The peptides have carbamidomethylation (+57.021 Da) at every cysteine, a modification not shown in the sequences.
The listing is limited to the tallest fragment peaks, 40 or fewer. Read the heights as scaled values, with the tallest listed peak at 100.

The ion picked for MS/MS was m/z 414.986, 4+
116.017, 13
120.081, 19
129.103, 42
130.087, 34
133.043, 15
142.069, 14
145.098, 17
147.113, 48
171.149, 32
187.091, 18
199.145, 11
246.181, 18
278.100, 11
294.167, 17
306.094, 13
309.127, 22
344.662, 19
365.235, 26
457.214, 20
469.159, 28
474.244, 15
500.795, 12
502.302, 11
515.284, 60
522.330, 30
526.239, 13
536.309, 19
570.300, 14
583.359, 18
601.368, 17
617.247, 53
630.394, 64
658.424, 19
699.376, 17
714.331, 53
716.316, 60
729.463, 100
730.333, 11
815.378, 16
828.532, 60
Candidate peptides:
1) IGRNECVVVIRVDK	very strong, 99%
Chemical formula: C70H125N23O21S
Calculated monoisotopic mass: 1655.9141 Da
Backbone bonds with an ion: 7 of 13
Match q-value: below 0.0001
Organism: Mus musculus
Precursor neutral mass: 1655.915 Da
Order not fixed by the main ion series: G2-E5, I10-D13
Peak identities: 147.113: y1 | 630.394: y5 | 729.463: y6 | 365.235: y6(2+) | 828.532: y7 | 515.284: y13(3+) | 570.300: b5 | 730.333: b6 | 129.103: y1-H2O | 130.087: y1-NH3 | 457.214: GRNE internal | 133.043: immonium C(cam)

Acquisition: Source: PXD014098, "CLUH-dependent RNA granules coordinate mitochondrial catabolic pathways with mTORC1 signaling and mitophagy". The biological source of the sample is Mus musculus. The sample: material: primary hepatocytes; genotype: liver-specific Cluh knockout. The protease used was trypsin. For these measurements the instrument was Q Exactive and fragmentation was done by HCD.